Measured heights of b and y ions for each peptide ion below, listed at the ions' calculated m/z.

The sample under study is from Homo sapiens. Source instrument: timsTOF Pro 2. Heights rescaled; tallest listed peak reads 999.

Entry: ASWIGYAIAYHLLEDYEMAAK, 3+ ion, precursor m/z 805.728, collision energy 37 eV
<979.472, 999> (y17++)
<420.228, 737> (y4)
<827.360, 631> (y7)
<345.156, 590> (b3)
<1036.014, 573> (y18++)
<950.961, 459> (y16++)
<712.333, 434> (y6)
<617.306, 426> (b11++)
<1319.630, 410> (y11)
<777.369, 377> (y13++)
<956.403, 369> (y8)
<869.429, 360> (y15++)
<458.240, 352> (b4)
<749.362, 270> (b7)
<678.325, 262> (b6)
<515.261, 254> (b5)
<1129.054, 254> (y19++)
<660.319, 246> (y11++)
<1553.730, 246> (y13)
<833.911, 213> (y14++)
<1069.487, 213> (y9)
<289.187, 180> (y3)
<862.446, 180> (b8)
<1182.571, 180> (y10)
<549.270, 106> (y5)
<741.850, 106> (y12++)
<1482.693, 82> (y12)

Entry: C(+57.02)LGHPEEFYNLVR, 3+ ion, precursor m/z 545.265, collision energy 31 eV
<1166.584, 999> (y9)
<664.378, 966> (y5)
<501.314, 866> (y4)
<567.240, 716> (b9++)
<468.202, 599> (b4)
<565.255, 533> (b5)
<940.489, 516> (y7)
<652.325, 500> (y10++)
<387.271, 466> (y3)
<1133.472, 383> (b9)
<823.340, 333> (b7)
<1069.531, 200> (y8)
<694.298, 166> (b6)

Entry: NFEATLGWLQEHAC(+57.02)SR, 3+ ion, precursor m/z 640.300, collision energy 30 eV
<729.351, 999> (y12++)
<622.285, 817> (y10++)
<630.278, 741> (y5)
<678.828, 623> (y11++)
<444.193, 569> (y7++)
<887.379, 548> (y7)
<829.391, 526> (y14++)
<493.219, 516> (y4)
<1000.463, 516> (y8)
<500.735, 505> (y8++)
<764.870, 462> (y13++)
<919.431, 387> (b8)
<829.375, 333> (b14++)
<462.198, 311> (b4)
<759.320, 301> (y6)
<1243.564, 258> (y10)
<391.161, 150> (b3)
<733.352, 150> (b7)
<422.182, 118> (y3)

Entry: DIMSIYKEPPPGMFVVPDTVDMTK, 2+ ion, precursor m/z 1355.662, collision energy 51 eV
<1077.529, 999> (b9)
<906.424, 935> (y8)
<980.476, 595> (b8)
<1633.796, 531> (y15)
<723.338, 234> (b6)
<379.201, 213> (y3)

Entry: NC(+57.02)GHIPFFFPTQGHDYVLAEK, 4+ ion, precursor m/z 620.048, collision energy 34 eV
<752.875, 999> (y13++)
<469.161, 884> (b4)
<276.155, 827> (y2)
<582.245, 643> (b5)
<460.277, 632> (y4)
<679.341, 609> (y12++)
<1031.516, 609> (y9)
<630.815, 459> (y11++)
<722.408, 459> (y6)
<1159.574, 459> (y10)
<1357.675, 436> (y12)
<347.193, 379> (y3)
<826.366, 379> (b7)
<974.494, 356> (y8)
<516.261, 276> (y9++)
<580.291, 276> (y10++)
<973.435, 253> (b8)
<275.081, 241> (b2)
<559.345, 230> (y5)
<679.298, 230> (b6)
<487.751, 126> (y8++)
<837.435, 126> (y7)

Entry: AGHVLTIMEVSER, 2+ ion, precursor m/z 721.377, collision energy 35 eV
<365.193, 999> (b4)
<964.477, 870> (y8)
<619.305, 811> (y5)
<1077.561, 705> (y9)
<579.325, 658> (b6)
<304.162, 576> (y2)
<863.429, 564> (y7)
<266.125, 447> (b3)
<1176.629, 447> (y10)
<490.262, 353> (y4)
<750.345, 353> (y6)
<1051.560, 353> (b10)
<478.277, 317> (b5)

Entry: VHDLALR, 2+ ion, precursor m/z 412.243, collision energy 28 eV
<587.351, 999> (y5)
<472.324, 755> (y4)
<359.240, 400> (y3)
<288.203, 244> (y2)
<237.135, 172> (b2)
<465.246, 160> (b4)
<352.162, 130> (b3)
<724.410, 72> (y6)
<536.283, 33> (b5)

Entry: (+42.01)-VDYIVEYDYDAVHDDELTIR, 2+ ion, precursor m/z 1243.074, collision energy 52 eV
<533.261, 999> (b4)
<632.329, 673> (b5)
<420.177, 633> (b3)
<1168.596, 544> (y10)
<1283.623, 534> (y11)
<924.435, 504> (b7)
<761.372, 475> (b6)
<998.490, 317> (y8)
<389.251, 247> (y3)
<746.404, 247> (y6)
<631.377, 208> (y5)
<861.431, 208> (y7)
<1561.713, 109> (y13)
<1097.559, 99> (y9)

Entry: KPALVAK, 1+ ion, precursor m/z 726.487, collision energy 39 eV
<501.340, 999> (y5)
<580.382, 837> (b6)
<509.345, 599> (b5)
<410.276, 400> (b4)
<598.392, 137> (y6)

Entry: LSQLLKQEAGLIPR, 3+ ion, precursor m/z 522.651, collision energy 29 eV
<555.350, 999> (b5)
<555.361, 590> (y5)
<811.504, 551> (b7)
<329.182, 487> (b3)
<442.266, 487> (b4)
<683.414, 441> (y12++)
<726.930, 311> (y13++)
<1011.583, 65> (b9)
<1011.595, 65> (y9)
<1124.679, 65> (y10)

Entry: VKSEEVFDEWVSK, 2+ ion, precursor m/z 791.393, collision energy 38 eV
<672.356, 999> (b6)
<648.335, 735> (y5)
<1009.499, 603> (y8)
<519.293, 584> (y4)
<333.213, 565> (y3)
<234.145, 556> (y2)
<573.288, 509> (b5)
<1267.584, 509> (y10)
<444.245, 330> (b4)
<934.452, 226> (b8)
<1063.494, 207> (b9)
<1249.573, 189> (b10)
<910.430, 104> (y7)
<1354.616, 104> (y11)
<763.362, 94> (y6)
<819.425, 94> (b7)
<1138.542, 94> (y9)

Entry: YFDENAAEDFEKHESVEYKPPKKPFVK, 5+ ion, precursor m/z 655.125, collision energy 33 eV
<616.382, 999> (y10++)
<669.251, 973> (b5)
<311.139, 909> (b2)
<470.803, 730> (y8++)
<907.004, 589> (y15++)
<843.545, 500> (y7)
<838.475, 474> (y14++)
<680.903, 461> (y11++)
<618.397, 448> (y5)
<490.302, 295> (y4)
<740.289, 179> (b6)
<422.276, 166> (y7++)
<555.209, 141> (b4)
<940.598, 141> (y8)
<1546.899, 128> (y13)

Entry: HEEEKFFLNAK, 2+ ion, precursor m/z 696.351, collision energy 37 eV
<267.109, 999> (b2)
<445.277, 701> (y4)
<592.345, 680> (y5)
<332.193, 648> (y3)
<1125.594, 510> (y9)
<739.414, 500> (y6)
<653.289, 489> (b5)
<947.426, 489> (b7)
<1174.553, 489> (b9)
<1254.636, 446> (y10)
<1060.510, 414> (b8)
<396.151, 287> (b3)
<525.194, 276> (b4)
<800.357, 266> (b6)
<996.551, 244> (y8)